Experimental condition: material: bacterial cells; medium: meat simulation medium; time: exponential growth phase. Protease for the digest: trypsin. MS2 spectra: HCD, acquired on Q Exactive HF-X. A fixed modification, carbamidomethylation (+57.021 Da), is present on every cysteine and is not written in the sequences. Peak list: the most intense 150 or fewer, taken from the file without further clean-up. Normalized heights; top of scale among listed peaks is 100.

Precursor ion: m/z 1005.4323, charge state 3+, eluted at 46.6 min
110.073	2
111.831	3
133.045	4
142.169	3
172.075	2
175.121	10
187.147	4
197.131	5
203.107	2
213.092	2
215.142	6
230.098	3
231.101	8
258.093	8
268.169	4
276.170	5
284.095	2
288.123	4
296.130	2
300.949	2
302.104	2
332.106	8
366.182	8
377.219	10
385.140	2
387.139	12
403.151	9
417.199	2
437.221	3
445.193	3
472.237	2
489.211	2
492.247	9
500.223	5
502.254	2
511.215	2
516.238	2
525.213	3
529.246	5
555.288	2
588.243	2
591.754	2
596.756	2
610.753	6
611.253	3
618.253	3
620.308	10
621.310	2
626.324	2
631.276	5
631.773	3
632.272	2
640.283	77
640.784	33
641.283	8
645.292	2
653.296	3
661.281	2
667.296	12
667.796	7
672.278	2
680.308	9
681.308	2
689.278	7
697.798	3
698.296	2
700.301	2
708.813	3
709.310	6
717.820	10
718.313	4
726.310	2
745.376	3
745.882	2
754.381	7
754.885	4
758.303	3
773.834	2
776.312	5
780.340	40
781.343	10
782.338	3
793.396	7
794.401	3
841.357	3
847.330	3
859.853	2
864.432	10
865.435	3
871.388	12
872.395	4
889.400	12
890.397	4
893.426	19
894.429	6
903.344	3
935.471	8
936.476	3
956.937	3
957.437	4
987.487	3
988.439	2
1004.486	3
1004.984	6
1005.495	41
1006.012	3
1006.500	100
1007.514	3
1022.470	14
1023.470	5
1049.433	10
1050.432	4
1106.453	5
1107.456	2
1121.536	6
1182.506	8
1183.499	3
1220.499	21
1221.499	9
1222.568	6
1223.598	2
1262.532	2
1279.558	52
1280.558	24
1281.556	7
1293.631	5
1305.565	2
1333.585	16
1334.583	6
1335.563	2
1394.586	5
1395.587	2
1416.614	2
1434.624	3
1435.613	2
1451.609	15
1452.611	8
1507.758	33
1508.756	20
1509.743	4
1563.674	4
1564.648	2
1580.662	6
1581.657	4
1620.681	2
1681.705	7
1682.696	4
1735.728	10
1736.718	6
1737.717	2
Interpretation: DLHYCSICGNITEGDPCEICQDTTR (99%)
Mods: only the fixed ones
Precursor mass error: +14.6 ppm
Cleavages seen: 22 of 24
From protein: Recombination protein RecR (recR, A0AAW8R5T0)
Location: 53-77
Order not fixed by the main ion series: D1-H3
Ion assignments:
175.12,y1
276.17,y2
377.22,y3
492.25,y4
620.31,y5
780.34,y6
893.43,y7
1022.47,y8
1182.51,y9
591.75,y9²⁺
1279.56,y10
640.28,y10²⁺
1394.59,y11
697.80,y11²⁺
1451.61,y12
726.31,y12²⁺
1580.66,y13
1681.71,y14
841.36,y14²⁺
366.18,b3
529.25,b4
689.28,b5
776.31,b6
889.40,b7
1049.43,b8
1106.45,b9
1220.50,b10
610.75,b10²⁺
1333.59,b11
667.30,b11²⁺
1434.62,b12
717.82,b12²⁺
1563.67,b13
1735.73,b15
1262.53,y10-NH3
631.28,y10-H2O²⁺
758.30,b6-H2O
871.39,b7-H2O
1416.61,b12-H2O
708.81,b12-H2O²⁺
709.31,b12-NH3²⁺
773.83,b13-NH3²⁺
859.85,b15-NH3²⁺
661.28,a5
172.08,internal GN
187.15,internal IT-CO
197.13,internal IT-H2O
203.11,internal TT
213.09,internal DP
215.14,internal IT
230.10,internal PC-CO
231.10,internal TE
258.09,internal PC
288.12,internal TEG
302.10,internal EGD
332.11,internal CGN
387.14,internal PCE
403.15,internal TEGD
445.19,internal ICGN
500.22,internal PCEI
110.07,immonium H
133.05,immonium C(cam)
611.25,b10²⁺ M+1
621.31,y5 M+1
631.77,y10-H2O²⁺ M+1
632.27,y10-H2O²⁺ M+2
640.78,y10²⁺ M+1
641.28,y10²⁺ M+2
667.80,b11²⁺ M+1
698.30,y11²⁺ M+1
781.34,y6 M+1
872.40,b7-H2O M+1
890.40,b7 M+1
894.43,y7 M+1
1023.47,y8 M+1
1050.43,b8 M+1
1107.46,b9 M+1
1183.50,y9 M+1
1221.50,b10 M+1
1280.56,y10 M+1
1281.56,y10 M+2
1334.58,b11 M+1
1395.59,y11 M+1
1452.61,y12 M+1
1581.66,y13 M+1
1682.70,y14 M+1
1736.72,b15 M+1
1737.72,b15 M+2